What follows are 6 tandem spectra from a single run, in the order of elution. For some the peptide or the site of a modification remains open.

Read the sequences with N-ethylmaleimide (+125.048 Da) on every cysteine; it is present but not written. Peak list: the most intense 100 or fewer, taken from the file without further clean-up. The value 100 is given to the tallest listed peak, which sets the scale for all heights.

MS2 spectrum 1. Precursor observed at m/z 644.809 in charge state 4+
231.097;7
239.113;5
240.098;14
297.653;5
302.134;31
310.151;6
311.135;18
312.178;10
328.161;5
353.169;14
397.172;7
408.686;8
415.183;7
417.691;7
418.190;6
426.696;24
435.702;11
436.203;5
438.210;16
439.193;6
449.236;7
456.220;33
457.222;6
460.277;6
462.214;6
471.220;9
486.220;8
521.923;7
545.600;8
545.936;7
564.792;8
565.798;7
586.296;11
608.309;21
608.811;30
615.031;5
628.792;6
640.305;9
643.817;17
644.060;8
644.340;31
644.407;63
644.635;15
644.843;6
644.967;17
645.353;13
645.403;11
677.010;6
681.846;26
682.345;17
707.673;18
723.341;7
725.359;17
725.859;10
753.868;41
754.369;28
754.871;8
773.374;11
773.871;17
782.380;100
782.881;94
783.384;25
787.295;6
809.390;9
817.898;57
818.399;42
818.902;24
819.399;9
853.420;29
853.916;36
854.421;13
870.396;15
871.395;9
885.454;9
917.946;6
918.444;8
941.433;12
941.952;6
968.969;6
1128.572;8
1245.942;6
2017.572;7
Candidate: QQAQPSTEAAGGSFSGSVGNKHHHR with an M+1 precursor [99%]
Modifications: none | Order taken from the database: Q1-A3, P5-S6, G16-V18, G19-K21, H24-R25
Peak identities:
* 231.097 = int TE
* 239.113 = b2-H2O
* 240.098 = b2-NH3
* 302.134 = int TEA
* 310.151 = b3-H2O
* 311.135 = b3-NH3
* 312.178 = y2
* 328.161 = b3
* 415.183 = int PSTE
* 438.210 = b4-H2O
* 439.193 = b4-NH3
* 449.236 = y3
* 456.220 = b4
* 457.222 = b4 isotope
* 486.220 = int PSTEA
* 521.923 = y15+++
* 545.600 = y16+++
* 545.936 = y16+++ isotope
* 564.792 = y10++
* 586.296 = y4
* 608.309 = y11++
* 608.811 = y11++ isotope
* 640.305 = b6
* 681.846 = y12++
* 682.345 = y12++ isotope
* 723.341 = b7-H2O
* 725.359 = y13++
* 725.859 = y13++ isotope
* 753.868 = y14++
* 754.369 = y14++ isotope
* 754.871 = y14++ 2nd isotope
* 773.374 = y15-H2O++
* 773.871 = y15-NH3++
* 782.380 = y15++
* 782.881 = y15++ isotope
* 783.384 = y15++ 2nd isotope
* 809.390 = y16-NH3++
* 817.898 = y16++
* 818.399 = y16++ isotope
* 818.902 = y16++ 2nd isotope
* 819.399 = y16++ 3rd isotope
* 853.420 = y17++
* 853.916 = y17++ isotope
* 854.421 = y17++ 2nd isotope
* 870.396 = b8
* 871.395 = b8 isotope
* 885.454 = y7
* 917.946 = y18++
* 918.444 = y18++ isotope
* 941.433 = b9
* 1128.572 = y10

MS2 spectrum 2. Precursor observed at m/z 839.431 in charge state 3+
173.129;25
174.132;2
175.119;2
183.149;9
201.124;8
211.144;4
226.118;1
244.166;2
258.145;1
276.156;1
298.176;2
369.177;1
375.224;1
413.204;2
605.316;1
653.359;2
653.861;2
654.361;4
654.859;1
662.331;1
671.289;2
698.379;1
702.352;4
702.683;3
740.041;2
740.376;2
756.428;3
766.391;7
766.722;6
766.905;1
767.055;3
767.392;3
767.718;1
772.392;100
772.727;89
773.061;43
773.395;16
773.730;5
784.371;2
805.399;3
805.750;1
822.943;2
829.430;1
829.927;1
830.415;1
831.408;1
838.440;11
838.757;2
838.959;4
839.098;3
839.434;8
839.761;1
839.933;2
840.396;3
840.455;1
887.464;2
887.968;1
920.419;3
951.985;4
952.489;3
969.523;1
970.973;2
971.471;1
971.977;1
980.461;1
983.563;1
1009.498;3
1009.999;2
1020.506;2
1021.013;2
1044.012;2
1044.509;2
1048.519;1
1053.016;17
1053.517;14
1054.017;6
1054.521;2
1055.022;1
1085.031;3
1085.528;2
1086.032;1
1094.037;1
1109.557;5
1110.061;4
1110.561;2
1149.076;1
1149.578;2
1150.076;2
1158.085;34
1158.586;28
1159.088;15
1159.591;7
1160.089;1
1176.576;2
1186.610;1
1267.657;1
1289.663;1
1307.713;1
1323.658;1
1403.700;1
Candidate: TVPLSDEEIKNLGAKDAETEVEK with an M+1 precursor [99%]
Modifications: none | Order taken from the database: T1-V2, I9-K10, G13-A14, A17-E18, T19-E20, E22-K23
Peak identities:
* 173.129 = a2
* 174.132 = a2 isotope
* 183.149 = int PL-CO
* 201.124 = b2
* 211.144 = int PL
* 258.145 = y2-H2O
* 276.156 = y2
* 298.176 = b3
* 375.224 = y3
* 413.204 = int PLSD
* 605.316 = y5
* 671.289 = int PLSDEE
* 702.352 = y13++
* 740.041 = y20+++
* 740.376 = y20+++ isotope
* 772.392 = y21+++
* 772.727 = y21+++ isotope
* 773.061 = y21+++ 2nd isotope
* 773.395 = y21+++ 3rd isotope
* 805.399 = y7
* 822.943 = y15++
* 839.098 = p+++
* 839.434 = p+++ isotope
* 887.464 = y16++
* 887.968 = y16++ isotope
* 920.419 = y8
* 951.985 = y17++
* 952.489 = y17++ isotope
* 1009.498 = y18++
* 1009.999 = y18++ isotope
* 1044.012 = y19-H2O++
* 1044.509 = y19-H2O++ isotope
* 1048.519 = y9
* 1053.016 = y19++
* 1053.517 = y19++ isotope
* 1054.017 = y19++ 2nd isotope
* 1054.521 = y19++ 3rd isotope
* 1109.557 = y20++
* 1110.061 = y20++ isotope
* 1110.561 = y20++ 2nd isotope
* 1149.076 = y21-H2O++
* 1149.578 = y21-NH3++
* 1150.076 = y21-NH3++ isotope
* 1158.085 = y21++
* 1158.586 = y21++ isotope
* 1159.088 = y21++ 2nd isotope
* 1159.591 = y21++ 3rd isotope
* 1176.576 = y11
* 1289.663 = y12
* 1403.700 = y13

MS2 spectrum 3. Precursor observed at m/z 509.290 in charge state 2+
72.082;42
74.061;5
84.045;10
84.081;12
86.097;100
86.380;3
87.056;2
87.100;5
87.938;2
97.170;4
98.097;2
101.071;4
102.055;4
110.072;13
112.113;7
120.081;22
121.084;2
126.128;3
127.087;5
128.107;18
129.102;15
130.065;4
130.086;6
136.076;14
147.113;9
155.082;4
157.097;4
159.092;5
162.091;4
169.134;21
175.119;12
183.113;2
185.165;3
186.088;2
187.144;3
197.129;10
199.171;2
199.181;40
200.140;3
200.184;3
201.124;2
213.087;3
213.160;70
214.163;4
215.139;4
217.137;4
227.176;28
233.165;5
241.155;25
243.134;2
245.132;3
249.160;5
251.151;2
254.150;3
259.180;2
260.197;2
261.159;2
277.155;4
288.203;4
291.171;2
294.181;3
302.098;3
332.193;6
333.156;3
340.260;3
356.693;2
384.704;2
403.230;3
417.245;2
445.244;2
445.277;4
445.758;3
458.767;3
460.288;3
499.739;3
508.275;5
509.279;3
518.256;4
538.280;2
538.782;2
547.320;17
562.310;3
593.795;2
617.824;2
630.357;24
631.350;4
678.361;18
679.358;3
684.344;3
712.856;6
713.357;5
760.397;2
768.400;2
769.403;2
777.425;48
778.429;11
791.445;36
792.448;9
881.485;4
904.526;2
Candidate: (+26)-TLFGQLNAK [75%]
Peak identities:
* 74.061 = immonium T
* 84.045 = immonium Q-NH3
* 84.081 = immonium K-NH3
* 86.097 = immonium L/I
* 87.056 = immonium N
* 87.100 = immonium L/I isotope
* 101.071 = immonium Q
* 120.081 = immonium F
* 121.084 = immonium F isotope
* 129.102 = y1-H2O
* 130.086 = y1-NH3
* 147.113 = y1
* 200.140 = y2-H2O
* 201.124 = y2-NH3
* 213.160 = a2
* 214.163 = a2 isotope
* 241.155 = b2
* 332.193 = y3
* 333.156 = int FGQ
* 445.244 = b4
* 445.277 = y4
* 445.758 = y8++
* 630.357 = y6
* 760.397 = y7-NH3
* 777.425 = y7
* 778.429 = y7 isotope

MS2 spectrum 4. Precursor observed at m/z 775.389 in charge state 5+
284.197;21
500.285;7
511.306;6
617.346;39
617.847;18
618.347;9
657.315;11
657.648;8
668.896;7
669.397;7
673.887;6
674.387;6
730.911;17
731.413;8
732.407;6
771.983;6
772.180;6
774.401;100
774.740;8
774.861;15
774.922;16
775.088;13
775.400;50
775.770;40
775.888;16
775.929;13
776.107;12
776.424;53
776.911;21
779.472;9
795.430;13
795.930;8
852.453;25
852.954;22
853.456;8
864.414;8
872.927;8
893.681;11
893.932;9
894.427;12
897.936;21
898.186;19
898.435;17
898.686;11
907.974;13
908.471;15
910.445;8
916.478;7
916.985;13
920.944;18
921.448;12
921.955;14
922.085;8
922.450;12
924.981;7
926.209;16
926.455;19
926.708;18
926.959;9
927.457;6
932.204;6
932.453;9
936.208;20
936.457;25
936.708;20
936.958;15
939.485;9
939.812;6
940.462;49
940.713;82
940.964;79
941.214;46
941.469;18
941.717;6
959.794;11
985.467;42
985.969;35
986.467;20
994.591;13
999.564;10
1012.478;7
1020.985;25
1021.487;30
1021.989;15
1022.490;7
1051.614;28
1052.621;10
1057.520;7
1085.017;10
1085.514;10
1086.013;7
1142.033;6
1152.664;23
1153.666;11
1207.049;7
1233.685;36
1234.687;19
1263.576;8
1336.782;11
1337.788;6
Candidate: IGITNHEEYGLVREDNEAQNENLPDNKFGTLTLK with an M+1 precursor [90%]
Modifications: none | Species: Drosophila melanogaster | Order taken from the database: I1-I3, T4-E8, Y9-N16, P24-D25, N26-K27, F28-K34
Peak identities:
* 284.197 = b3
* 511.306 = y9++
* 617.346 = y11++
* 617.847 = y11++ isotope
* 618.347 = y11++ 2nd isotope
* 657.315 = b17+++
* 657.648 = b17+++ isotope
* 673.887 = y12++
* 674.387 = y12++ isotope
* 730.911 = y13++
* 731.413 = y13++ isotope
* 779.472 = y7
* 795.430 = y14++
* 795.930 = y14++ isotope
* 852.453 = y15++
* 852.954 = y15++ isotope
* 853.456 = y15++ 2nd isotope
* 894.427 = b8
* 907.974 = y16-NH3++
* 908.471 = y16-NH3++ isotope
* 916.478 = y16++
* 916.985 = y16++ isotope
* 920.944 = b16++
* 921.448 = b16++ isotope
* 921.955 = b16++ 2nd isotope
* 922.450 = b16++ 3rd isotope
* 985.467 = b17++
* 985.969 = b17++ isotope
* 986.467 = b17++ 2nd isotope
* 1012.478 = b18-NH3++
* 1020.985 = b18++
* 1021.487 = b18++ isotope
* 1021.989 = b18++ 2nd isotope
* 1022.490 = b18++ 3rd isotope
* 1085.017 = b19++
* 1085.514 = b19++ isotope
* 1086.013 = b19++ 2nd isotope
* 1142.033 = b20++
* 1233.685 = y11
* 1234.687 = y11 isotope
* 1263.576 = b22++

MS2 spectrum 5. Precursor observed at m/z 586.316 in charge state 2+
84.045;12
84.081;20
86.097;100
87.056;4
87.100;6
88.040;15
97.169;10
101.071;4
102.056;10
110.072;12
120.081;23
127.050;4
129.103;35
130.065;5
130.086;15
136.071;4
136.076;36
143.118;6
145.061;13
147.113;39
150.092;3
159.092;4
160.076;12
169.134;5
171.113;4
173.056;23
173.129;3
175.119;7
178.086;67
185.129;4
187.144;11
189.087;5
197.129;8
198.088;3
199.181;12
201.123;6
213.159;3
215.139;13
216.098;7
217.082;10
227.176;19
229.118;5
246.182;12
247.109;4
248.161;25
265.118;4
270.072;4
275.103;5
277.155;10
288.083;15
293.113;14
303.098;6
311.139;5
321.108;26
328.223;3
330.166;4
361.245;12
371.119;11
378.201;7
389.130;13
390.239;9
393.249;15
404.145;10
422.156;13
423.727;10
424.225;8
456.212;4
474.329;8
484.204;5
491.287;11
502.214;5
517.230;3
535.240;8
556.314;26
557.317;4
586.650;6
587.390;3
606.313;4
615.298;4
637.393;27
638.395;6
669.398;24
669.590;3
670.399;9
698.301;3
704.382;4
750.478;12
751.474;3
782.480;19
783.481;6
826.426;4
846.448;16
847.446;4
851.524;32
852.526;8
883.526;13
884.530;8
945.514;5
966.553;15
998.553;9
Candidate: (ac)-YDTIYLITK [85%]
Modifications: acetylation on the N-terminus | Species: Drosophila melanogaster | Order taken from the database: none
Peak identities:
* 84.081 = immonium K-NH3
* 86.097 = immonium L/I
* 87.100 = immonium L/I isotope
* 88.040 = immonium D
* 129.103 = y1-H2O
* 130.086 = y1-NH3
* 136.076 = immonium Y
* 147.113 = y1
* 178.086 = a1
* 187.144 = int TI-CO
* 189.087 = int DT-CO
* 197.129 = int TI-H2O
* 199.181 = int LI-CO
* 215.139 = int TI
* 217.082 = int DT
* 227.176 = int LI
* 248.161 = y2
* 277.155 = int IY
* 293.113 = a2
* 303.098 = b2-H2O
* 321.108 = b2
* 328.223 = int LIT
* 330.166 = int DTI
* 361.245 = y3
* 378.201 = int TIY
* 390.239 = int IYL
* 404.145 = b3-H2O
* 422.156 = b3
* 474.329 = y4
* 491.287 = int TIYL
* 517.230 = b4-H2O
* 535.240 = b4
* 637.393 = y5
* 638.395 = y5 isotope
* 698.301 = b5
* 750.478 = y6
* 751.474 = y6 isotope
* 851.524 = y7
* 852.526 = y7 isotope
* 966.553 = y8

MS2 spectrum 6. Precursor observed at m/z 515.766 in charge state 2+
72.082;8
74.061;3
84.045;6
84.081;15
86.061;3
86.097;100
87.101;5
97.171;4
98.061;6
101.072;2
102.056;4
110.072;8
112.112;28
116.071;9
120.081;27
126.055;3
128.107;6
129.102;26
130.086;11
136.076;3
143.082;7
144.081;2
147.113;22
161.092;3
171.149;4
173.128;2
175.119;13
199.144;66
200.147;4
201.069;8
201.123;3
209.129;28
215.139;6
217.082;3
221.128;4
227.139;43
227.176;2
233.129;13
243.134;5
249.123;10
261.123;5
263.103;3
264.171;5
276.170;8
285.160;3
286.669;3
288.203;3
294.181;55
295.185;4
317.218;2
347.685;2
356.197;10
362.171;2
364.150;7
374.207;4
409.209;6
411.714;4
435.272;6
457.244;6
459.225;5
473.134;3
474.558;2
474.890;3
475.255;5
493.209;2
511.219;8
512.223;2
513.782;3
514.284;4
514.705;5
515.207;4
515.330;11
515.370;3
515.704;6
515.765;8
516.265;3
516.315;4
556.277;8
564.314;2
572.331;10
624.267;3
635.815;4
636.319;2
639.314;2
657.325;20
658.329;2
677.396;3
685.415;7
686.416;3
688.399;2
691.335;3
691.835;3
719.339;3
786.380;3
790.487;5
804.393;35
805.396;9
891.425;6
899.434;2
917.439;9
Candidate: (+26)-ISFTFDFK [45%]
Peak identities:
* 74.061 = immonium T
* 84.081 = immonium K-NH3
* 86.097 = immonium L/I
* 87.101 = immonium L/I isotope
* 112.112 = a1
* 120.081 = immonium F
* 129.102 = y1-H2O
* 130.086 = y1-NH3
* 147.113 = y1
* 199.144 = a2
* 200.147 = a2 isotope
* 209.129 = b2-H2O
* 221.128 = int FT-CO
* 227.139 = b2
* 249.123 = int FT
* 263.103 = int FD
* 276.170 = y2-H2O
* 294.181 = y2
* 295.185 = y2 isotope
* 356.197 = b3-H2O
* 364.150 = int TFD
* 374.207 = b3
* 409.209 = y3
* 457.244 = b4-H2O
* 475.255 = b4
* 511.219 = int FTFD
* 512.223 = int FTFD isotope
* 515.765 = p++
* 516.265 = p++ isotope
* 556.277 = y4
* 639.314 = y5-H2O
* 657.325 = y5
* 658.329 = y5 isotope
* 719.339 = b6-H2O
* 786.380 = y6-H2O
* 804.393 = y6
* 805.396 = y6 isotope
* 891.425 = y7

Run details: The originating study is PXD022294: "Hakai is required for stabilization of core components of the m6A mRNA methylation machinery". The sample comes from Drosophila melanogaster. S2R+ cells depleted by dsRNA over 6 days, MG132 for 6 h before RIPA lysis; SILAC heavy/light lysates mixed 1:1, in-gel trypsin digestion, C18 StageTips; LC-MS/MS on Q Exactive Plus, MaxQuant quantification. Sample conditions: strain: S2R+; material: cells; genotype: control knockdown (lacZ dsRNA). Protease for the digest: trypsin. Mass spectrometer Q Exactive Plus, fragmentation HCD.